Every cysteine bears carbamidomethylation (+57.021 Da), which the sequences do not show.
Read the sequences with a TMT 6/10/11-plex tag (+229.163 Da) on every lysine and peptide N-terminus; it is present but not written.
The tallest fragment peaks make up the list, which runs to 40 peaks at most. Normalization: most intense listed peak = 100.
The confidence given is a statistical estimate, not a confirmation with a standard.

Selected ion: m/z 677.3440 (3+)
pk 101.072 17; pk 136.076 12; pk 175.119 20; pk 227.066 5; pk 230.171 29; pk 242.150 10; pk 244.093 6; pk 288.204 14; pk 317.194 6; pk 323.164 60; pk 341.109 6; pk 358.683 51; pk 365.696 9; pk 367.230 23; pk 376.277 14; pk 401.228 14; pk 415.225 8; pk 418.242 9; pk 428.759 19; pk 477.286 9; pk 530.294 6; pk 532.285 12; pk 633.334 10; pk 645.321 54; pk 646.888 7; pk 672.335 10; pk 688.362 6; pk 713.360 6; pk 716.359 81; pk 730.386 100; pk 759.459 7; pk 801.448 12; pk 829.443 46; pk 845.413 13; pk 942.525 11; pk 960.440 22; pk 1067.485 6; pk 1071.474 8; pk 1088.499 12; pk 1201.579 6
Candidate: HYDAILQDDPTNTAAR - 99%
Molecular formula: C84[13C]4H137N24[15N]O30 | Monoisotopic mass: 2029.0068 Da | From protein: ER membrane protein complex subunit 2 (EMC2, A0A669F752) | Position in protein: 140-155 | Precursor neutral mass: 2029.010 Da | Order not fixed by the main ion series: none
Matched peaks:
* 175.119 = y1+
* 317.194 = y3+
* 418.242 = y4+
* 532.285 = y5+
* 633.334 = y6+
* 730.386 = y7+
* 365.696 = y7++
* 845.413 = y8+
* 960.440 = y9+
* 1088.499 = y10+
* 1201.579 = y11+
* 367.230 = b1+
* 530.294 = b2+
* 645.321 = b3+
* 323.164 = b3++
* 716.359 = b4+
* 358.683 = b4++
* 829.443 = b5+
* 415.225 = b5++
* 942.525 = b6+
* 713.360 = y7-NH3+
* 1071.474 = y10-NH3+
* 688.362 = a4+
* 801.448 = a5+
* 242.150 = LQ internal
* 244.093 = QD internal
* 101.072 = imm(Q)
* 136.076 = imm(Y)
* 230.171 = intact tag

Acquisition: This sample is of Oreochromis niloticus niloticus origin. Nile tilapia were infected with a virulent Streptococcus agalactiae strain (HN016) or its attenuated passage-derived strain (YM001), alongside uninfected controls, to study how the pathogen causes acute meningitis. Host tissues were analysed by TMT-labelled quantitative proteomics with high-pH peptide fractionation. Conditions of this sample: fraction: 5. The enzyme used for digestion was trypsin. Fragmentation: HCD; instrument: Q Exactive.